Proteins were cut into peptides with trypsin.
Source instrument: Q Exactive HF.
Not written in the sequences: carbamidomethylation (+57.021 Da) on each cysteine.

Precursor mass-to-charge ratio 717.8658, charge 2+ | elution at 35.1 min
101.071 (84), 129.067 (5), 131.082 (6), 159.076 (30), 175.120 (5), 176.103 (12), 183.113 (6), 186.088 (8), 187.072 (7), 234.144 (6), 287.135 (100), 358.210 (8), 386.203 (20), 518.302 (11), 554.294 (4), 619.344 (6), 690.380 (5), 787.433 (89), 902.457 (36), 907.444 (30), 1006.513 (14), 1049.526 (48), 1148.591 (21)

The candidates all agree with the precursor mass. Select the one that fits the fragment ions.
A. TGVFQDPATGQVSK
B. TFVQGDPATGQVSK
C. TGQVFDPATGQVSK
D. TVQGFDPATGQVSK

Which one? C, TGQVFDPATGQVSK. b and y ion matches: 7 for A, 6 for B, 10 for C and 8 for D.

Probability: 99%
Ions assigned: immonium Q (101.07), a2 (131.08), b2 (159.08), internal-GQ (186.09), y2 (234.14), b3 (287.14), a4 (358.21), b4 (386.20), internal-PATGQV (554.29), y6 (619.34), y7 (690.38), y8 (787.43), y9 (902.46), y10 (1049.53), y11 (1148.59)